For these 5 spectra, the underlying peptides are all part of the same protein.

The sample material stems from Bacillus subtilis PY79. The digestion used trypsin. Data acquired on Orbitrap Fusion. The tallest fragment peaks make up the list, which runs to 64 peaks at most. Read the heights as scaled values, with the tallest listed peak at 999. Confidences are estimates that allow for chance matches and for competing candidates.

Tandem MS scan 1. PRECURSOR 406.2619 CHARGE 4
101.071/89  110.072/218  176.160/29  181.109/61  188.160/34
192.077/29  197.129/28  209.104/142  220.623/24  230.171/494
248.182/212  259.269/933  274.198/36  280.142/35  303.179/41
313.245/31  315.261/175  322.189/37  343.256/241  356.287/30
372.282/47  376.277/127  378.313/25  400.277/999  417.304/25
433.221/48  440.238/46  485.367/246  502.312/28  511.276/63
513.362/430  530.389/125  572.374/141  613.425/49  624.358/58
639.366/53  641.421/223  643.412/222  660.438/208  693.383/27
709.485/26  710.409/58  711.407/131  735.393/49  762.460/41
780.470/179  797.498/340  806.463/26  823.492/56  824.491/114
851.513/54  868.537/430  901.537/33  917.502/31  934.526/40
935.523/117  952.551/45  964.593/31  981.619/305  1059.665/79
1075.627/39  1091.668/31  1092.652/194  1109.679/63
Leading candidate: (+229.16)-IGIQLAHAGRK(+229.16)
Confidence: high
Interpreted peaks: immonium Q 101.07; immonium H 110.07; internal-AH-CO 181.11; internal-AH 209.10; tag ion 230.17; internal-AHA 280.14; a(1) 315.26; internal-LAH 322.19; b(1) 343.26; a(2) 372.28; y(1) 376.28; b(2) 400.28; a(3) 485.37; b(3) 513.36; y(3)-NH3 572.37; a(4) 613.43; b(4) 641.42; y(4)-NH3 643.41; y(4) 660.44; y(5)-NH3 780.47; y(5) 797.50; y(6)-NH3 851.51; y(6) 868.54; y(7)-NH3 964.59; y(7) 981.62; y(8)-NH3 1092.65; y(8) 1109.68

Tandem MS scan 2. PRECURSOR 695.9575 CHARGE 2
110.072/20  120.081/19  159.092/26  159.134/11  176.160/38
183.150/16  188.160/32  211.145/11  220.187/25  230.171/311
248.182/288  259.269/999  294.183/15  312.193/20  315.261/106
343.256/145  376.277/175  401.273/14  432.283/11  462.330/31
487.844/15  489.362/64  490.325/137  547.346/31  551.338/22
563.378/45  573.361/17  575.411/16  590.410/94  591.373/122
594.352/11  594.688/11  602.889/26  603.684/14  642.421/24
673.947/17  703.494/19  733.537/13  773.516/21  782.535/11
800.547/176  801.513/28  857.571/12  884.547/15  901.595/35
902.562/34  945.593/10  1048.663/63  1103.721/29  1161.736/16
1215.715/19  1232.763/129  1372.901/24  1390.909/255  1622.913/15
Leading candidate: (+229.16)-LFTPITIK(+229.16)
Confidence: high
Interpreted peaks: immonium F 120.08; tag ion 230.17; internal-TPI-H2O 294.18; internal-TPI 312.19; a(1) 315.26; b(1) 343.26; y(1) 376.28; a(2) 462.33; y(2) 489.36; b(2) 490.33; a(3) 563.38; b(3)-H2O 573.36; y(3) 590.41; b(3) 591.37; y(4) 703.49; a(5) 773.52; y(5)-H2O 782.54; y(5) 800.55; b(5) 801.51; b(6)-H2O 884.55; y(6) 901.60; b(6) 902.56; y(7) 1048.66; precursor 1390.91

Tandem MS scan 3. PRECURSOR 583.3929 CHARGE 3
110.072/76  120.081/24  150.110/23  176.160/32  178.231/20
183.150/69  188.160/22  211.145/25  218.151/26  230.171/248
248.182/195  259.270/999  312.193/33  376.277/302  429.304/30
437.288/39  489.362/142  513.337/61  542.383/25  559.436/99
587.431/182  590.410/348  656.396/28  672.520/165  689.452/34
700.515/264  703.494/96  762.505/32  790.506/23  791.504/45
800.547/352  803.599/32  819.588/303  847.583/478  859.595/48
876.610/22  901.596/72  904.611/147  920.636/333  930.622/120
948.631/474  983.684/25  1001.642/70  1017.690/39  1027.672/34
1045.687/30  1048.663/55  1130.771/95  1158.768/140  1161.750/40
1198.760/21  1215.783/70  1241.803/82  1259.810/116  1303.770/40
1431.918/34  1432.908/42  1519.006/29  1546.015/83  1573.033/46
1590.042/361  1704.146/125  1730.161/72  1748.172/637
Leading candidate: (+229.16)-K(+229.16)LFTPITIK(+229.16)
Confidence: high
Interpreted peaks: immonium F 120.08; internal-PI-CO 183.15; internal-PI 211.15; tag ion 230.17; internal-TPI 312.19; y(1) 376.28; y(2) 489.36; a(1) 559.44; b(1) 587.43; y(3) 590.41; a(2) 672.52; b(2) 700.52; y(4) 703.49; y(5) 800.55; a(3) 819.59; b(3) 847.58; y(6) 901.60; a(4) 920.64; b(4)-H2O 930.62; b(4) 948.63; a(5) 1017.69; b(5)-H2O 1027.67; b(5) 1045.69; y(7) 1048.66; a(6) 1130.77; b(6) 1158.77; y(8) 1161.75; b(7)-H2O 1241.80; b(7) 1259.81; precursor 1748.17

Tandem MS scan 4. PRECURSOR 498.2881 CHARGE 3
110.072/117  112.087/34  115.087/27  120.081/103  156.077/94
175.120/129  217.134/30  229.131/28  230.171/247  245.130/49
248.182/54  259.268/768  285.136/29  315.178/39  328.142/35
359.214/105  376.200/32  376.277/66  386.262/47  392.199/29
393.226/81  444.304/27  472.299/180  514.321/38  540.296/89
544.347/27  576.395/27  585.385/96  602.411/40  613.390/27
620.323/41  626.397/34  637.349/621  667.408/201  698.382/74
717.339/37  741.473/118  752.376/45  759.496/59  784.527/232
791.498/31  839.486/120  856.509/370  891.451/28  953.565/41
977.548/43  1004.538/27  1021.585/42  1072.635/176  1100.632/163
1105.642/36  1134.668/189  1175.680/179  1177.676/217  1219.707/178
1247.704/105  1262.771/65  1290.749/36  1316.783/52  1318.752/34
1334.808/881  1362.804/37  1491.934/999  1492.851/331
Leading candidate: (+229.16)-ELLRDPFFAR
Confidence: high
Interpreted peaks: immonium R-NH3 112.09; immonium F 120.08; y(1) 175.12; y(2)-NH3 229.13; tag ion 230.17; b(1) 359.21; y(3)-NH3 376.20; internal-PFF 392.20; y(3) 393.23; a(2) 444.30; b(2) 472.30; y(4) 540.30; b(3) 585.39; y(5)-NH3 620.32; y(5) 637.35; y(6) 752.38; b(5)-NH3 839.49; b(5) 856.51; y(7)-NH3 891.45; b(6) 953.57; y(8)-NH3 1004.54; a(7) 1072.64; b(7) 1100.63; a(8) 1219.71; b(8) 1247.70; a(9) 1290.75; b(9) 1318.75; precursor 1492.85

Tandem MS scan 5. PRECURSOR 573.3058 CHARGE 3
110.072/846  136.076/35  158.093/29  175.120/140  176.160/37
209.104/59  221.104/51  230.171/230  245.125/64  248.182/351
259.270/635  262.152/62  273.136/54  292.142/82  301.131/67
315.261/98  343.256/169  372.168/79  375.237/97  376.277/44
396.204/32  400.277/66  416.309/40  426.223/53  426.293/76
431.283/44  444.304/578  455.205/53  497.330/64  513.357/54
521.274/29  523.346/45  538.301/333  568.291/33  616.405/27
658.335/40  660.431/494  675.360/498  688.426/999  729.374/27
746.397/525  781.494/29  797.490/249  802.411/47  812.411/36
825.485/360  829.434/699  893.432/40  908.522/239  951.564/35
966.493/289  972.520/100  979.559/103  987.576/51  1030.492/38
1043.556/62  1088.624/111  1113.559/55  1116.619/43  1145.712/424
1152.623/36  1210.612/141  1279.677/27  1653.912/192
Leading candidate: (+229.16)-LTPFHM(+15.99)AHYISR
Confidence: high
Interpreted peaks: immonium H 110.07; immonium Y 136.08; y(1)-NH3 158.09; y(1) 175.12; internal-AH 209.10; tag ion 230.17; y(2)-NH3 245.13; y(2) 262.15; internal-HY-CO 273.14; internal-HY 301.13; a(1) 315.26; b(1) 343.26; internal-AHY 372.17; y(3) 375.24; a(2) 416.31; b(2)-H2O 426.29; b(2) 444.30; a(3) 513.36; y(4)-NH3 521.27; b(3)-H2O 523.35; y(4) 538.30; y(5)-NH3 658.34; a(4) 660.43; y(5) 675.36; b(4) 688.43; y(6)-NH3 729.37; y(6) 746.40; a(5) 797.49; b(5) 825.49; y(7)-CH4SO 829.43; y(7) 893.43; b(6)-CH4SO 908.52; y(8)-CH4SO 966.49; b(6) 972.52; b(7)-CH4SO 979.56; y(8) 1030.49; b(7) 1043.56; y(9)-CH4SO 1113.56; b(8)-CH4SO 1116.62; y(10)-CH4SO 1210.61; b(9)-CH4SO 1279.68

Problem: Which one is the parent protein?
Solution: NADPH dehydrogenase (namA, P54550).

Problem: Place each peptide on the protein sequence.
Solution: KLFTPITIK (4-12), LFTPITIK (5-12), LTPFHMAHYISR (37-48), IGIQLAHAGRK (99-109), ELLRDPFFAR (309-318).

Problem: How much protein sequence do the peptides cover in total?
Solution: The coverage comes to 42 of 338 residues, or 12%.